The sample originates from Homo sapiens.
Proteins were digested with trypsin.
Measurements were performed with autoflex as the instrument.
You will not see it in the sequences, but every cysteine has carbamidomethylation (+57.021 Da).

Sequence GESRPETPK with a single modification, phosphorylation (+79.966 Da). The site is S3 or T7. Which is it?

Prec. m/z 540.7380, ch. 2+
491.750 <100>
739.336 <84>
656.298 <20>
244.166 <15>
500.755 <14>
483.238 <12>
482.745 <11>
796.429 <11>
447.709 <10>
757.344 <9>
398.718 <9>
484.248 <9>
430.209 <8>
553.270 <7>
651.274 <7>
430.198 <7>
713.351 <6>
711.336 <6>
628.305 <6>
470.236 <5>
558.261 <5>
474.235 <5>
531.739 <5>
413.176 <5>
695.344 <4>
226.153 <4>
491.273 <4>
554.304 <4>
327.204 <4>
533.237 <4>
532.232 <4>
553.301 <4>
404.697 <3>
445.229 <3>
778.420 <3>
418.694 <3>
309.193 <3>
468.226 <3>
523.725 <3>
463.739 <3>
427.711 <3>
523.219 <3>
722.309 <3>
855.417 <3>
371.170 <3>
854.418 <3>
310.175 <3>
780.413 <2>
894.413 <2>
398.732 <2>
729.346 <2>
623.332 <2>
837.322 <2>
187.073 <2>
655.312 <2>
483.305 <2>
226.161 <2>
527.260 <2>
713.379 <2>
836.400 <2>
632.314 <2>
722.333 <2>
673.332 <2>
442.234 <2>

The answer is T7, corresponding to GESRPET[Phospho]PK. Modification at T7 explains b4 at 430.209, y5 at 651.274 and b6 at 656.298; modification at S3 does not.

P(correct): 0.99
Fragment ions: 187.07 -> b2, 244.17 -> y2, 327.20 -> y3-H3PO4, 398.72 -> y7-H3PO4 2+, 413.18 -> b4-NH3, 418.69 -> b8-H3PO4 2+, 430.21 -> b4, 447.71 -> y7 2+, 470.24 -> internal ESRP, 491.75 -> precursor-H3PO4 2+, 527.26 -> b5, 531.74 -> precursor-H2O 2+, 532.23 -> precursor-NH3 2+, 553.30 -> y5-H3PO4, 628.31 -> a6, 651.27 -> y5, 656.30 -> b6, 739.34 -> b7-H3PO4, 796.43 -> y7-H3PO4, 836.40 -> b8-H3PO4, 837.32 -> b7, 894.41 -> y7